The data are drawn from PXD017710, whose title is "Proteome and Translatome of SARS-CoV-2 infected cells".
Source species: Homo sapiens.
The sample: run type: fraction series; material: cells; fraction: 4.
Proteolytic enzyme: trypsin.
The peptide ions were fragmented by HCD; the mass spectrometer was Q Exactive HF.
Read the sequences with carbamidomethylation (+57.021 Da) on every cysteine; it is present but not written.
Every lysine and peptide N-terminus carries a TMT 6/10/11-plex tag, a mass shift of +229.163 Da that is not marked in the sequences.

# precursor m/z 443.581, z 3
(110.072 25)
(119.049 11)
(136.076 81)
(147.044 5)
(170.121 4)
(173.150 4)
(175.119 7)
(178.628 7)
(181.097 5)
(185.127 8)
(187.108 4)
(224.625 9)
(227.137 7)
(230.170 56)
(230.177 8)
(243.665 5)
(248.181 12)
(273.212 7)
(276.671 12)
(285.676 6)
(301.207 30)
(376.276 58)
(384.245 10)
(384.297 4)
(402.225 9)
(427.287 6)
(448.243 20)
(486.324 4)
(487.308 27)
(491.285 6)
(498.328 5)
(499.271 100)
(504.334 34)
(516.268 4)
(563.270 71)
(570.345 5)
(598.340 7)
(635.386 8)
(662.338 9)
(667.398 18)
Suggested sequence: AM[Oxidation]DVYQK [confident, 99%]
Formula: C53[13C]8H99N11[15N]2O17S
Calculated monoisotopic mass: 1327.7212 Da
Intensity explained: 74%
Bonds covered: 6 of 6
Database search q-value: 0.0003
Protein match: Stress-induced-phosphoprotein 1 (STIP1, P31948)
Position in protein: 447-453
Precursor neutral mass: 1327.721 Da
Fragment annotation:
136.076 → Y immonium
230.170 → tag ion
273.212 → a1
301.207 → b1
376.276 → y1
384.245 → b2-64
448.243 → b2
486.324 → y2-18
487.308 → y2-17
499.271 → b3-64
504.334 → y2
563.270 → b3
598.340 → b4-64
662.338 → b4
667.398 → y3